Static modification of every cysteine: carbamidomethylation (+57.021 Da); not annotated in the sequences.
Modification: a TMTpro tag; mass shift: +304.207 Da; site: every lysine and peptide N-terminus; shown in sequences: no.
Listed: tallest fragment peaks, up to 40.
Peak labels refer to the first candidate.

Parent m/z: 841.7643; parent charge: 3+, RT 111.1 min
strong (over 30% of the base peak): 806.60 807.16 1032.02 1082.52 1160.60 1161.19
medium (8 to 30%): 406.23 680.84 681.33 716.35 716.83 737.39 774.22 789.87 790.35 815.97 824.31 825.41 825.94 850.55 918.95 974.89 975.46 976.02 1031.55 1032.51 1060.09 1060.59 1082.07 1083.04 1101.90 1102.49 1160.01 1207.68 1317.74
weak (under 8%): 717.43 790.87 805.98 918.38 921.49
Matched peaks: 1160.60 -> b9+; 680.84 -> b11++ +EA; 716.83 -> b12++ +A; 790.35 -> b13++ +F; 918.95 -> b16++ +ADA; 975.46 -> b17++ +L; 1032.02 -> b18++ +L; 1082.52 -> b19++ +T; 1160.01 -> b21++ +GV
Proposed peptides:
  ALGDAAEVEEAAFADALLTGVDA [0.60]
Neutral mass: 2522.271 Da

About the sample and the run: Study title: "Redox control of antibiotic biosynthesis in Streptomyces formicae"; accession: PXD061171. Sample organism: Streptomyces formicae. Recorded for this sample: material: whole-cell biomass; medium: SFM agar; time: 5 days growth. Protease: trypsin. Measured on Orbitrap Eclipse (CID). MS2 resolution: low (0.5 m/z tolerance).